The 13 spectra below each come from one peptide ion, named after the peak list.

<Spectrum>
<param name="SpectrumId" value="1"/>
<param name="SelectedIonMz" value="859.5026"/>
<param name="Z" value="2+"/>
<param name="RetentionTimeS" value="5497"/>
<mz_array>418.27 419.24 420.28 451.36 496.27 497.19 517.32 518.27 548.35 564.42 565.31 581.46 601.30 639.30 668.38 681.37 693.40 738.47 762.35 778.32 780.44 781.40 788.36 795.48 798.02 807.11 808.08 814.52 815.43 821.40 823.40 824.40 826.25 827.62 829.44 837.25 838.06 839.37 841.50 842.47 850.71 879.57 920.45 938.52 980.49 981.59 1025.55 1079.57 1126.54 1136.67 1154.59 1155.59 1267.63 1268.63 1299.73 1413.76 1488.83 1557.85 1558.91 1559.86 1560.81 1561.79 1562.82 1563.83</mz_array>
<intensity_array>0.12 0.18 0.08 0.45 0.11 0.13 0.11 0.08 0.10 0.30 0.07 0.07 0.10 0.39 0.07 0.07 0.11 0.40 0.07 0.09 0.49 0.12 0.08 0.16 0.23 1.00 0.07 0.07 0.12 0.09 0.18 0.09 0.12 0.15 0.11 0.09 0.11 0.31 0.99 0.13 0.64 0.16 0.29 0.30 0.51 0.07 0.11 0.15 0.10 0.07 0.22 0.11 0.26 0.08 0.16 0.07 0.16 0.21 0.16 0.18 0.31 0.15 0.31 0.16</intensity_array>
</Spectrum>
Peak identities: 419.24 = b1; 451.36 = y1; 564.42 = y2; 565.31 = y2 iso1; 639.30 = b3; 693.40 = y3; 738.47 = b4; 762.35 = y4-H2O; 780.44 = y4; 781.40 = y4 iso1; 821.40 = b5-H2O; 839.37 = b5; 850.71 = precursor-H2O 2+; 879.57 = y5; 920.45 = b6-H2O; 938.52 = b6; 980.49 = y6; 981.59 = y6 iso1; 1025.55 = b7; 1079.57 = y7; 1126.54 = a8; 1136.67 = b8-H2O; 1154.59 = b8; 1155.59 = b8 iso1; 1267.63 = b9; 1268.63 = b9 iso1; 1299.73 = y9
Plausible peptides:
* (tmtpro)-NGYVTVSEIK(tmtpro) | confident, 99%
Modified residues: a TMTpro tag on the N-terminus and a TMTpro tag on K10
Formula: C65[13C]14H130N14[15N]4O23
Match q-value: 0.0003
Neutral mass: 1716.991 Da

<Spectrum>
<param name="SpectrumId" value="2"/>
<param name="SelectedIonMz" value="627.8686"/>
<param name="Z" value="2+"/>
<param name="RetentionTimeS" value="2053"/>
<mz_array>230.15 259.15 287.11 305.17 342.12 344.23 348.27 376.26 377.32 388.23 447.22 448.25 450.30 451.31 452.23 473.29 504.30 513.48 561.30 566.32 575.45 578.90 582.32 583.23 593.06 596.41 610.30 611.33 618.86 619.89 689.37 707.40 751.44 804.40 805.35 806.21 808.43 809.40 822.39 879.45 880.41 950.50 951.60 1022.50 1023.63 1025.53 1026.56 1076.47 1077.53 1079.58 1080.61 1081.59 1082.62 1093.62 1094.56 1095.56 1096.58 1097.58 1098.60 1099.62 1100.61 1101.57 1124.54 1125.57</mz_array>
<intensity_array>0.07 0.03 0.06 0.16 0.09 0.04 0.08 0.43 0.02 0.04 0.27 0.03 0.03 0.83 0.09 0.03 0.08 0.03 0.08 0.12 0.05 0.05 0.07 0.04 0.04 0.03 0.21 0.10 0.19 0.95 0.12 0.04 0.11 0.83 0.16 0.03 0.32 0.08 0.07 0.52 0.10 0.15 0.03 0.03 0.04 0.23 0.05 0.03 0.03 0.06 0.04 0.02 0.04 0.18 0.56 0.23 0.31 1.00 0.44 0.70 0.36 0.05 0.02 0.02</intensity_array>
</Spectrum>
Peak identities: 348.27 = a1; 376.26 = b1; 377.32 = b1 iso1; 447.22 = b2; 448.25 = b2 iso1; 451.31 = y1; 452.23 = y1 iso1; 504.30 = b3; 561.30 = b4; 566.32 = y2; 618.86 = precursor-H2O 2+; 689.37 = b5; 751.44 = y4; 804.40 = b6; 805.35 = b6 iso1; 808.43 = y5; 809.40 = y5 iso1; 879.45 = y6; 880.41 = y6 iso1
Plausible peptides:
* (tmtpro)-AAGGQDK(tmtpro) | confident, 99%
Modified residues: a TMTpro tag on the N-terminus and a TMTpro tag on K7
Formula: C41[13C]14H93N11[15N]4O17
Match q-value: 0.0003
Neutral mass: 1253.723 Da

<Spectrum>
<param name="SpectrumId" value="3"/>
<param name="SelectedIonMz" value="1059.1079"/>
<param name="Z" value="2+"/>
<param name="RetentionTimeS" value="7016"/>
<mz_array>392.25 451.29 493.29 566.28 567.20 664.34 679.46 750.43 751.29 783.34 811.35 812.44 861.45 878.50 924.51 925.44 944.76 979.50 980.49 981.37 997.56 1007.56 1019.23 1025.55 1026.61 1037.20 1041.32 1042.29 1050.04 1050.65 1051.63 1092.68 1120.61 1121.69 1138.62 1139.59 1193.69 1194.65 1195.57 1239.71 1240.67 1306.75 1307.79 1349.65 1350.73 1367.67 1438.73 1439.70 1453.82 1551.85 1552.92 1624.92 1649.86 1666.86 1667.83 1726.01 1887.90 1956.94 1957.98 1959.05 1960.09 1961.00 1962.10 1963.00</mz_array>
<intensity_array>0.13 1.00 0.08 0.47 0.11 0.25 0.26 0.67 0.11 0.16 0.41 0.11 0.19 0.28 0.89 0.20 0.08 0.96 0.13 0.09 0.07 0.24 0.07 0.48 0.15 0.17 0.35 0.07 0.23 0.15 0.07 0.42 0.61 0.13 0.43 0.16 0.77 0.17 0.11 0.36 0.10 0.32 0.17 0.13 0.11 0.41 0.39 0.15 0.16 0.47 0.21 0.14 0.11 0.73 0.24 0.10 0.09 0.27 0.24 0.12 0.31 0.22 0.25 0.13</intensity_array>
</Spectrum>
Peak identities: 392.25 = b1; 451.29 = y1; 493.29 = b2; 566.28 = y2; 567.20 = y2 iso1; 664.34 = b4; 679.46 = y3; 750.43 = y4; 751.29 = y4 iso1; 783.34 = a5; 811.35 = b5; 812.44 = b5 iso1; 861.45 = y5-NH3; 878.50 = y5; 924.51 = b6; 925.44 = b6 iso1; 979.50 = y6; 980.49 = y6 iso1; 997.56 = a7; 1007.56 = b7-H2O; 1025.55 = b7; 1026.61 = b7 iso1; 1050.04 = precursor-H2O 2+; 1092.68 = y7; 1120.61 = b8-H2O; 1121.69 = b8-H2O iso1; 1138.62 = b8; 1139.59 = b8 iso1; 1193.69 = y8; 1194.65 = y8 iso1; 1239.71 = b9; 1240.67 = b9 iso1; 1306.75 = y9; 1307.79 = y9 iso1; 1349.65 = b10-H2O; 1367.67 = b10; 1438.73 = b11; 1439.70 = b11 iso1; 1453.82 = y10; 1551.85 = b12; 1552.92 = b12 iso1; 1624.92 = y12; 1649.86 = b13-NH3; 1666.86 = b13; 1667.83 = b13 iso1; 1726.01 = y13
Plausible peptides:
* (tmtpro)-STGNFLTLTQAIDK(tmtpro) | confident, 99%
Modified residues: a TMTpro tag on the N-terminus and a TMTpro tag on K14
Formula: C82[13C]14H159N19[15N]4O29
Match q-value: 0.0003
Neutral mass: 2116.201 Da

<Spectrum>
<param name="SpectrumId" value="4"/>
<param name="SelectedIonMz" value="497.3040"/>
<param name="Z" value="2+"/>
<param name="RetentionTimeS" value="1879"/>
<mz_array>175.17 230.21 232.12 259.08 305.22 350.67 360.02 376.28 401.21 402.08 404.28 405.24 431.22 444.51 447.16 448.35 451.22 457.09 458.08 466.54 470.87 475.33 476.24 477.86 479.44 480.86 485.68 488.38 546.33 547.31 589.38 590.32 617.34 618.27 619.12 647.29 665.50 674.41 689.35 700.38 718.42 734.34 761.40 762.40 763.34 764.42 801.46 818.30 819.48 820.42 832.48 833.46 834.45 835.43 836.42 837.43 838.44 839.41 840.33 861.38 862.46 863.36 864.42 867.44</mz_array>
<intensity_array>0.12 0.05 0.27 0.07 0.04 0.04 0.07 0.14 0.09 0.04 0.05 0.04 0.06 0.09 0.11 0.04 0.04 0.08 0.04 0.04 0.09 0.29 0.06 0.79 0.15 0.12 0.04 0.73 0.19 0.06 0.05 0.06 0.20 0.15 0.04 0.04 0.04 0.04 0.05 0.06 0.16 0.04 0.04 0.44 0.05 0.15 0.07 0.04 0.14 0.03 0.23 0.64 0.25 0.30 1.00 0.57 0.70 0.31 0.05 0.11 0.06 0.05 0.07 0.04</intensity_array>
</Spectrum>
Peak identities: 175.17 = y1; 259.08 = y2-NH3; 376.28 = b1; 431.22 = y4-NH3; 447.16 = b2; 488.38 = precursor-H2O 2+; 546.33 = b3; 589.38 = a4; 617.34 = b4; 700.38 = b5-H2O; 718.42 = b5; 801.46 = b6-H2O; 819.48 = b6; 820.42 = b6 iso1
Plausible peptides:
* (tmtpro)-AAVATTR | confident, 98%
Modified residues: a TMTpro tag on the N-terminus
Formula: C36[13C]7H77N11[15N]2O13
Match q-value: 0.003
Neutral mass: 992.593 Da

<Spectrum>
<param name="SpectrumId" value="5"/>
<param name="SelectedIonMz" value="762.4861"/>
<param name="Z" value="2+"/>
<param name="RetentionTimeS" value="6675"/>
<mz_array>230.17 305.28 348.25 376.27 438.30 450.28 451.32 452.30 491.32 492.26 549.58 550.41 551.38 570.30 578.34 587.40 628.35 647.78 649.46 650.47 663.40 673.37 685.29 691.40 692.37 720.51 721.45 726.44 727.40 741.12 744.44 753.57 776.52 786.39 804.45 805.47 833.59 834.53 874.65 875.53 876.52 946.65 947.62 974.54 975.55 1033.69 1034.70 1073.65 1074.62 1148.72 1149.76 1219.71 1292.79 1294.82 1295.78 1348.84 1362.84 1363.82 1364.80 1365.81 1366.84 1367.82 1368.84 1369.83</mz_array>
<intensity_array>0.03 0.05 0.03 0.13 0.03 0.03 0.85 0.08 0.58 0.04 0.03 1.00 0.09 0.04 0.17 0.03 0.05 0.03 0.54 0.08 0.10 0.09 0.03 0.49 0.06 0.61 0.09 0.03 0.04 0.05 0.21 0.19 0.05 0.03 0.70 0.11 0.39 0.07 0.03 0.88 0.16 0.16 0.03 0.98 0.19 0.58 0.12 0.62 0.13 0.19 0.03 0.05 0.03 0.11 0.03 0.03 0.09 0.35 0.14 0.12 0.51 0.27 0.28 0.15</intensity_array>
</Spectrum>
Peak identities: 348.25 = a1; 376.27 = b1; 451.32 = y1; 452.30 = y1 iso1; 491.32 = b2; 492.26 = b2 iso1; 550.41 = y2; 551.38 = y2 iso1; 578.34 = b3; 649.46 = y3; 650.47 = y3 iso1; 663.40 = a4; 673.37 = b4-H2O; 691.40 = b4; 692.37 = b4 iso1; 720.51 = y4; 721.45 = y4 iso1; 753.57 = precursor-H2O 2+; 776.52 = a5; 786.39 = b5-H2O; 804.45 = b5; 805.47 = b5 iso1; 833.59 = y5; 834.53 = y5 iso1; 875.53 = b6; 876.52 = b6 iso1; 946.65 = y6; 947.62 = y6 iso1; 974.54 = b7; 975.55 = b7 iso1; 1033.69 = y7; 1034.70 = y7 iso1; 1073.65 = b8; 1074.62 = b8 iso1; 1148.72 = y8; 1149.76 = y8 iso1
Plausible peptides:
* (tmtpro)-ADSLLAVVK(tmtpro) | confident, 99%
Modified residues: a TMTpro tag on the N-terminus and a TMTpro tag on K9
Formula: C57[13C]14H124N12[15N]4O19
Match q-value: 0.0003
Neutral mass: 1522.958 Da

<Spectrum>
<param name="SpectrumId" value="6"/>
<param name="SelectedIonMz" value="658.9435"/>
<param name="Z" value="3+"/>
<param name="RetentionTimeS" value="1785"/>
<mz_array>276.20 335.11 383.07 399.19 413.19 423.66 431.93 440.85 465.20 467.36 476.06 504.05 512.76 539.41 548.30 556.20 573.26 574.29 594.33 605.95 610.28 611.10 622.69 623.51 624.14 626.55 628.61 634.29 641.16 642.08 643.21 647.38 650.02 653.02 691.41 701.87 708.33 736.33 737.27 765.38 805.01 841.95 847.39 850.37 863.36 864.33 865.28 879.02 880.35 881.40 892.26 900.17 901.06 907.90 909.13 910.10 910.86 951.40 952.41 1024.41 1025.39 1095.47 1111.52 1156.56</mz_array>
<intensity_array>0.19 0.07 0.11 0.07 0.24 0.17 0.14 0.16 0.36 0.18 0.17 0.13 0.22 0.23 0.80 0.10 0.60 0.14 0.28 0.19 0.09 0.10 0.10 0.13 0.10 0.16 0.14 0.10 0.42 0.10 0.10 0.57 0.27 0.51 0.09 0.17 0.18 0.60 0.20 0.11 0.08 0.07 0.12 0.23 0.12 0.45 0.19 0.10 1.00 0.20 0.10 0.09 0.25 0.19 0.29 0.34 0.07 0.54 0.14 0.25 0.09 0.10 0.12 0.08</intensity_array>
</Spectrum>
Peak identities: 276.20 = y2; 413.19 = y3; 465.20 = b1; 467.36 = b6-H2O 2+; 512.76 = y7 2+; 548.30 = y8 2+; 556.20 = b7 2+ or y4-NH3; 573.26 = y4; 574.29 = y4 iso1; 594.33 = b2; 605.95 = y9 2+; 634.29 = y10 2+; 653.02 = precursor-H2O 3+; 691.41 = y11 2+; 701.87 = b9 2+; 708.33 = b3; 736.33 = y5; 737.27 = y5 iso1; 765.38 = b4; 847.39 = y6-NH3; 850.37 = b11 2+; 863.36 = b5-NH3; 864.33 = y6; 865.28 = y6 iso1; 880.35 = b5; 881.40 = b5 iso1; 901.06 = b12 2+; 951.40 = b6; 952.41 = b6 iso1; 1024.41 = y7; 1025.39 = y7 iso1; 1095.47 = y8; 1111.52 = b7
Plausible peptides:
* (tmtpro)-C(cam)ENGDAC(cam)QYC(cam)HTR | confident, 99%
Modified residues: a TMTpro tag on the N-terminus, carbamidomethylation on C1, carbamidomethylation on C7 and carbamidomethylation on C10
Formula: C71[13C]7H120N24[15N]2O28S3
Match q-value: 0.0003
Neutral mass: 1973.809 Da

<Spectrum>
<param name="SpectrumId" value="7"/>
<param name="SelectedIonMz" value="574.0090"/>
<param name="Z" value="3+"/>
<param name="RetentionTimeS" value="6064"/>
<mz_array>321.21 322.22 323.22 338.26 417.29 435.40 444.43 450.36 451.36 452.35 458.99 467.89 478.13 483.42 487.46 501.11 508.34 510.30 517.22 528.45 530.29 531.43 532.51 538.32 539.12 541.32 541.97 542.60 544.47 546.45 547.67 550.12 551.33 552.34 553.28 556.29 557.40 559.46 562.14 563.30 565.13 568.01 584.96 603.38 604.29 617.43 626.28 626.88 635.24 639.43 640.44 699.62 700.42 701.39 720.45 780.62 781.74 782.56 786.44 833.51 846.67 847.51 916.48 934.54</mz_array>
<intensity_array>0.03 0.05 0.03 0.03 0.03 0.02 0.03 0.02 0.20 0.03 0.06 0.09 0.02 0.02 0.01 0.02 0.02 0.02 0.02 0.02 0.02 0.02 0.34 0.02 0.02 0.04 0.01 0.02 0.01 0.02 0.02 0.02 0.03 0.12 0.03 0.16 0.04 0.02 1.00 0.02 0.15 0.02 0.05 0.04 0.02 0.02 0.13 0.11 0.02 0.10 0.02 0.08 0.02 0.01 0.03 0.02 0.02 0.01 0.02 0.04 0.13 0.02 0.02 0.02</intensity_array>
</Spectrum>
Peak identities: 417.29 = b5 2+; 444.43 = y5 2+; 451.36 = y1; 452.35 = y1 iso1; 467.89 = b6 2+; 532.51 = b7-H2O 2+; 541.32 = b7 2+; 552.34 = y2; 553.28 = y2 iso1; 584.96 = b8 2+; 626.28 = b9-H2O 2+; 639.43 = y3; 640.44 = y3 iso1; 720.45 = b4; 833.51 = b5
Plausible peptides:
* (tmtpro)-SQSLLTFSTK(tmtpro) | probable, 90%
Modified residues: a TMTpro tag on the N-terminus and a TMTpro tag on K10
Formula: C65[13C]14H132N14[15N]4O23
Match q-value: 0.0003
Neutral mass: 1719.005 Da

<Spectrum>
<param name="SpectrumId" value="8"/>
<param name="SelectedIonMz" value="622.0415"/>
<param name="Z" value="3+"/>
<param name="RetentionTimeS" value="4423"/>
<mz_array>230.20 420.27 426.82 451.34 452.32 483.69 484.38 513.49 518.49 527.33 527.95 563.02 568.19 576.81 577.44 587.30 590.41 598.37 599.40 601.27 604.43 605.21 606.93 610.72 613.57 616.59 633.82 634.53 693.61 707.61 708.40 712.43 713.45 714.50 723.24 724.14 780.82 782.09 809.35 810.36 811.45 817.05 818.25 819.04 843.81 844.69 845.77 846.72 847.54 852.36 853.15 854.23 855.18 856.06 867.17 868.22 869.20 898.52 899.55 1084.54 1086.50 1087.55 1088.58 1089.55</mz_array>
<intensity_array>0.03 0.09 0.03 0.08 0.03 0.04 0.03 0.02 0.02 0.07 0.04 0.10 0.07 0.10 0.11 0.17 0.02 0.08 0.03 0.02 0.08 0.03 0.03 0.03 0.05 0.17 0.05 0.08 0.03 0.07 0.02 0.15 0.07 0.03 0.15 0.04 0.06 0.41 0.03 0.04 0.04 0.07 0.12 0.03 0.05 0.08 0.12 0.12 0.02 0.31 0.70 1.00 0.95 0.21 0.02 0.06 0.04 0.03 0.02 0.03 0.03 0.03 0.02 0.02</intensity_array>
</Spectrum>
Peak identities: 420.27 = b1; 426.82 = b2 2+; 451.34 = y1; 452.32 = y1 iso1; 527.33 = b4 2+; 576.81 = b5 2+; 598.37 = y2; 599.40 = y2 iso1; 633.82 = b6 2+; 712.43 = y3; 713.45 = y3 iso1; 723.24 = y7 2+; 811.45 = y4; 852.36 = b2; 898.52 = y5
Plausible peptides:
* (tmtpro)-DK(tmtpro)NSVNFK(tmtpro) | confident, 99%
Modified residues: a TMTpro tag on the N-terminus, a TMTpro tag on K2 and a TMTpro tag on K8
Formula: C65[13C]21H141N15[15N]6O23
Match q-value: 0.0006
Neutral mass: 1863.103 Da

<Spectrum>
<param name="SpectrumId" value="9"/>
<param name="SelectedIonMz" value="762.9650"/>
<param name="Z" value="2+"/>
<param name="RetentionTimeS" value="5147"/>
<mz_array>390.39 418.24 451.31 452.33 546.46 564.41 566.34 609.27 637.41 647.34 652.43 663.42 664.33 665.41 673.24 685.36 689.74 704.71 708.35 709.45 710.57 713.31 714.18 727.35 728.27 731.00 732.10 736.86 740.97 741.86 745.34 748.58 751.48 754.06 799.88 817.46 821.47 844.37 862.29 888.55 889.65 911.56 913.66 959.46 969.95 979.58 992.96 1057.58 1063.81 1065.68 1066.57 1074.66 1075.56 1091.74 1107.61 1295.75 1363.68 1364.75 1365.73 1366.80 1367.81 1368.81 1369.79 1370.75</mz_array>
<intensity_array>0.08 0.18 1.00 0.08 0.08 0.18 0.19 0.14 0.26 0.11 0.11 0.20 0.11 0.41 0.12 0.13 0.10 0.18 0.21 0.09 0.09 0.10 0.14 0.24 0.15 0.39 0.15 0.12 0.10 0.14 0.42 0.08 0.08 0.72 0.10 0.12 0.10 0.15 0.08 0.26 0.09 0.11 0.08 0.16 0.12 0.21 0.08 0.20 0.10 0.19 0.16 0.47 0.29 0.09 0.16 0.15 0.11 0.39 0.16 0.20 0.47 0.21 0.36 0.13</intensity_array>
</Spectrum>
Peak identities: 390.39 = a1; 418.24 = b1; 451.31 = y1; 452.33 = y1 iso1; 546.46 = b2; 566.34 = y2; 637.41 = y3; 708.35 = y4; 709.45 = y4 iso1; 754.06 = precursor-H2O 2+; 817.46 = b5; 821.47 = y5; 888.55 = b6; 889.65 = b6 iso1; 959.46 = b7; 979.58 = y7; 1057.58 = b8-NH3; 1074.66 = b8; 1075.56 = b8 iso1; 1107.61 = y8
Plausible peptides:
* (tmtpro)-LQGTLAADK(tmtpro) | confident, 99%
Modified residues: a TMTpro tag on the N-terminus and a TMTpro tag on K9
Formula: C55[13C]14H119N13[15N]4O20
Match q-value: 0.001
Neutral mass: 1523.915 Da

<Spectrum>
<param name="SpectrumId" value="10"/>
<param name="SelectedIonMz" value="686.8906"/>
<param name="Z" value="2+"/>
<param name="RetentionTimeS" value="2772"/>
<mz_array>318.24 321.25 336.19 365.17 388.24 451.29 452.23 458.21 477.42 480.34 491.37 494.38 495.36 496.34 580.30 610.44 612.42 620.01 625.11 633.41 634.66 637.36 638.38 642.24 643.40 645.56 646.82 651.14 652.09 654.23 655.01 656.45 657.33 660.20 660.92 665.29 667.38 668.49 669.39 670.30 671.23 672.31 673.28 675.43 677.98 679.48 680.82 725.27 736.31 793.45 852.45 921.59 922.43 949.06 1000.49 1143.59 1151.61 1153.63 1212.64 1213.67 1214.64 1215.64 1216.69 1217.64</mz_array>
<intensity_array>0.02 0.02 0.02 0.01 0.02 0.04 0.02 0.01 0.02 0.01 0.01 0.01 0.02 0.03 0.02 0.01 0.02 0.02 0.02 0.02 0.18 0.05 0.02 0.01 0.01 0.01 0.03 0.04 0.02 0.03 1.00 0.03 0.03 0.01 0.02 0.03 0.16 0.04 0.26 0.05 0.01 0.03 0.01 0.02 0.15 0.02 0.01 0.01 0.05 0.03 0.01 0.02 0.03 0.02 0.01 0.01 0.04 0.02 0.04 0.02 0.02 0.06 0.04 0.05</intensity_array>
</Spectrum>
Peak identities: 451.29 = y1; 677.98 = precursor-H2O 2+; 921.59 = y6; 922.43 = b6
Plausible peptides:
* (tmtpro)-M(ox)QGVGEK(tmtpro) | probable, 90%
Modified residues: a TMTpro tag on the N-terminus, oxidation on M1 and a TMTpro tag on K7
Formula: C46[13C]14H103N11[15N]4O18S
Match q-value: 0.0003
Neutral mass: 1371.767 Da

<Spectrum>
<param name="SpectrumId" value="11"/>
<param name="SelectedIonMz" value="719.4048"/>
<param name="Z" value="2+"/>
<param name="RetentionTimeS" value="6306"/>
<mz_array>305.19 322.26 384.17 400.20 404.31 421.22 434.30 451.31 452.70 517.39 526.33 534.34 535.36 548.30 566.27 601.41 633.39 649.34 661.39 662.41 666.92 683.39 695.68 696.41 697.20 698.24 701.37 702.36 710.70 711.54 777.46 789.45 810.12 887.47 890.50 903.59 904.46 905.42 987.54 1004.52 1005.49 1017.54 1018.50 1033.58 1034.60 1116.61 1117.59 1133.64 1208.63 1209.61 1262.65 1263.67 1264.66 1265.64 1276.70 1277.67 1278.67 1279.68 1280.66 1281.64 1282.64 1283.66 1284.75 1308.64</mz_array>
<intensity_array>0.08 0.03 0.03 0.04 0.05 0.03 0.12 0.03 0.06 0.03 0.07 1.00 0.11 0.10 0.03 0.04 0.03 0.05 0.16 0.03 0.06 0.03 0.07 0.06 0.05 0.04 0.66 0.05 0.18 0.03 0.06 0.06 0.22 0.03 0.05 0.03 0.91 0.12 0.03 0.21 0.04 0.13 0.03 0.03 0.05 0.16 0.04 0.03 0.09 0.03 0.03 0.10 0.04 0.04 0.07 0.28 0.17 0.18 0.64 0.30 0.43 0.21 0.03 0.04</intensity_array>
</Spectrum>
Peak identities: 305.19 = y2-NH3; 322.26 = y2; 404.31 = y3-NH3; 421.22 = y3; 434.30 = b1; 517.39 = y4-NH3; 534.34 = y4; 535.36 = y4 iso1; 548.30 = b2; 633.39 = a3; 649.34 = y5; 661.39 = b3; 662.41 = b3 iso1; 710.70 = precursor-H2O 2+; 777.46 = y6; 789.45 = b4; 887.47 = b5-NH3; 890.50 = y7; 904.46 = b5; 905.42 = b5 iso1; 987.54 = y8-NH3; 1004.52 = y8; 1005.49 = y8 iso1; 1017.54 = b6; 1018.50 = b6 iso1; 1116.61 = b7; 1117.59 = b7 iso1; 1263.67 = b8; 1264.66 = b8 iso1
Plausible peptides:
* (tmtpro)-ENIQDLVFR | confident, 99%
Modified residues: a TMTpro tag on the N-terminus
Formula: C58[13C]7H105N15[15N]2O19
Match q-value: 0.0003
Neutral mass: 1436.795 Da

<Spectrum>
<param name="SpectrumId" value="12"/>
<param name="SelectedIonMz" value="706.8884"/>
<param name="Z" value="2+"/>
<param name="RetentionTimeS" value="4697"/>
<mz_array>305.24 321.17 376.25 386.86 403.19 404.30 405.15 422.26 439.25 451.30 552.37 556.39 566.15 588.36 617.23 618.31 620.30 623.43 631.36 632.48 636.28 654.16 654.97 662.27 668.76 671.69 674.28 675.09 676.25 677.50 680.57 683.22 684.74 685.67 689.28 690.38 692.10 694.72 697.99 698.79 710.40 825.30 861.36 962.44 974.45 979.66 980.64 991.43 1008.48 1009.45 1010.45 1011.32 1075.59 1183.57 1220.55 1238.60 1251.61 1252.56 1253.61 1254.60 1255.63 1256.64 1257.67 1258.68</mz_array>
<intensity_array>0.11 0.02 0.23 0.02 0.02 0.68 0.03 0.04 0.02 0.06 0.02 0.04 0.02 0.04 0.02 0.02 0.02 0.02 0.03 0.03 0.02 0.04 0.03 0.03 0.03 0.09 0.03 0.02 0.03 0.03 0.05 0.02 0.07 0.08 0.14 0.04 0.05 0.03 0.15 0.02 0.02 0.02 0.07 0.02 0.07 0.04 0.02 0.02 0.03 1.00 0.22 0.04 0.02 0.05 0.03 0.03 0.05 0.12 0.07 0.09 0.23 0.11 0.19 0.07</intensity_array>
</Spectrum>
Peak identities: 321.17 = y2-NH3; 376.25 = a1; 404.30 = b1; 405.15 = b1 iso1; 422.26 = y3-NH3; 439.25 = y3; 552.37 = y4; 588.36 = b3; 623.43 = y5; 697.99 = precursor-H2O 2+; 710.40 = y6; 825.30 = y7; 861.36 = b6; 974.45 = b7; 991.43 = y9-H2O; 1009.45 = y9; 1010.45 = y9 iso1; 1075.59 = b8; 1220.55 = b9-H2O; 1238.60 = b9
Plausible peptides:
* (tmtpro)-VPSDSAITYR | confident, 99%
Modified residues: a TMTpro tag on the N-terminus
Formula: C56[13C]7H102N14[15N]2O20
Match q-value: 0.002
Neutral mass: 1411.762 Da

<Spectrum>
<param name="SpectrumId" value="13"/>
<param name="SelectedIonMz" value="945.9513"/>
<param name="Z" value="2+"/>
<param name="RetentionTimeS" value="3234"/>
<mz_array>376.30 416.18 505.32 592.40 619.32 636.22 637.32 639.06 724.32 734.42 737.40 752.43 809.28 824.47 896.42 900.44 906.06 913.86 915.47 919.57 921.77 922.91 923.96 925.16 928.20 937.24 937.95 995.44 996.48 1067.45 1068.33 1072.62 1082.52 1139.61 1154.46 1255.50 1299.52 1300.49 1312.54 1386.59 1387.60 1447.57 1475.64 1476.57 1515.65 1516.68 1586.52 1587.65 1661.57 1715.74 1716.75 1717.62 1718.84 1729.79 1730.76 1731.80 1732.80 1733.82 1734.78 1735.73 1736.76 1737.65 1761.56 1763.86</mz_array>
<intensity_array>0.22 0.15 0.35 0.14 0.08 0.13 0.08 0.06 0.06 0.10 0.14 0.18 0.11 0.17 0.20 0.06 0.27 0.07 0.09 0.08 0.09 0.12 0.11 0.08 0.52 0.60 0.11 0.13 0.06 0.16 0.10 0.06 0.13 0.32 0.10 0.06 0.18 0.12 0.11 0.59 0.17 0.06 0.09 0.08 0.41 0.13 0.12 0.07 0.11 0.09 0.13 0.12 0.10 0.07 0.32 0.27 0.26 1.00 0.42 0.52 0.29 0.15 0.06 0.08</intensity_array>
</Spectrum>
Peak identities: 376.30 = b1; 416.18 = y3; 505.32 = b2; 592.40 = b3; 619.32 = y5-NH3; 636.22 = y5; 724.32 = a4; 734.42 = b4-H2O; 737.40 = y6; 752.43 = b4; 809.28 = b5; 824.47 = y7; 896.42 = b6; 937.24 = precursor-H2O 2+; 995.44 = y9; 996.48 = y9 iso1; 1067.45 = b8; 1068.33 = b8 iso1; 1082.52 = y10; 1139.61 = y11; 1154.46 = b9; 1255.50 = b10; 1299.52 = y12; 1300.49 = y12 iso1; 1312.54 = b11; 1386.59 = y13; 1387.60 = y13 iso1; 1447.57 = a12; 1475.64 = b12; 1476.57 = b12 iso1; 1515.65 = y14; 1516.68 = y14 iso1; 1716.75 = b14; 1717.62 = b14 iso1
Plausible peptides:
* (tmtpro)-AESC(cam)GSGNSTGYQIR | confident, 99%
Modified residues: a TMTpro tag on the N-terminus and carbamidomethylation on C4
Formula: C70[13C]7H124N22[15N]2O29S
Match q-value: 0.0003
Neutral mass: 1889.888 Da

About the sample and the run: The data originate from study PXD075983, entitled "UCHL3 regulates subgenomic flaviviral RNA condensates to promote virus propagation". This sample is of Homo sapiens origin. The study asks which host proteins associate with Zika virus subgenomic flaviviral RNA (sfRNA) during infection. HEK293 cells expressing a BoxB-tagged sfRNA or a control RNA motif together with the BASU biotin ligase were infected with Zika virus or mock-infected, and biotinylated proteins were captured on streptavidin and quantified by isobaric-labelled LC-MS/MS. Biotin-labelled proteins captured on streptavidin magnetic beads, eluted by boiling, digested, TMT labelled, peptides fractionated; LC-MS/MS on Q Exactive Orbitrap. The protein sample was treated with trypsin for digestion. For these measurements the instrument was Q Exactive HF and fragmentation was done by CID. Fragment tolerance: 0.5 m/z.